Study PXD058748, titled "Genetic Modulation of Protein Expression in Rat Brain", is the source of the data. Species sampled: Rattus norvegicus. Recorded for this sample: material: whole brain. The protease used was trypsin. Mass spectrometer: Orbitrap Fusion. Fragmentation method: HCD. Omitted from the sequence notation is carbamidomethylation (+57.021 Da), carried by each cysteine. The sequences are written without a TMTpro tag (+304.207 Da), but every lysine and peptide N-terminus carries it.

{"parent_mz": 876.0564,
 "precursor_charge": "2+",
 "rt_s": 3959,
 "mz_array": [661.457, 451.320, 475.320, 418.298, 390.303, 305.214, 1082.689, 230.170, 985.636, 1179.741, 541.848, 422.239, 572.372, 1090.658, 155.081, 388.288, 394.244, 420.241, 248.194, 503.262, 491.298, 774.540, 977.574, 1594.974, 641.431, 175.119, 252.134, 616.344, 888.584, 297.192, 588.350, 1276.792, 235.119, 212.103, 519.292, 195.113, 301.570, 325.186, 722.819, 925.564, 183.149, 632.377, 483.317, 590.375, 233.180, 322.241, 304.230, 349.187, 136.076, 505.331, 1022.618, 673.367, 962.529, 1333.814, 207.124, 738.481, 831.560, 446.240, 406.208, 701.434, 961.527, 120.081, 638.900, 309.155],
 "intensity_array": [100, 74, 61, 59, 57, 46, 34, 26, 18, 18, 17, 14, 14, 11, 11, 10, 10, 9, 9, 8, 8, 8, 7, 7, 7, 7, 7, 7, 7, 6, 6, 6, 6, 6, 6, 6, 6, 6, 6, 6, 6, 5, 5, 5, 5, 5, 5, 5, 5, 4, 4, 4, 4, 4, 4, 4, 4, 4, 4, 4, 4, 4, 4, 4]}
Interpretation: LGPPPPGGLPIK
P(correct): 99%
Next best: none
Formula: C71[13C]14H141N15[15N]4O19
Calculated mass: 1750.1002 Da
Mass error: -1.1 ppm
Matched intensity: 75%
Bond coverage: 10 of 11
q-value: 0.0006
Protein match: CRACD like (Cracdl, A0A8I6AQQ3)
Taxon: Rattus norvegicus
Measured neutral mass: 1750.098 Da
Peak identities: 155.081 is internal GP, 195.113 is internal PP, 212.103 is internal PGG, 252.134 is internal GPP, 305.214 is intact tag, 309.155 is internal PPGG, 325.186 is internal PGGL, 349.187 is internal GPPP, 390.303 is a1, 406.208 is internal PPPGG, 418.298 is b1, 422.239 is internal PPGGL, 446.240 is internal PPPPG, 451.320 is y1, 475.320 is b2, 503.262 is internal PPPPGG, 519.292 is internal PPPGGL, 541.848 is y8(2+), 572.372 is b3, 590.375 is y9(2+), 638.900 is y10(2+), 661.457 is y3, 774.540 is y4, 831.560 is y5, 888.584 is y6, 977.574 is b8, 985.636 is y7, 1082.689 is y8, 1090.658 is b9, 1179.741 is y9, 1276.792 is y10, 1333.814 is y11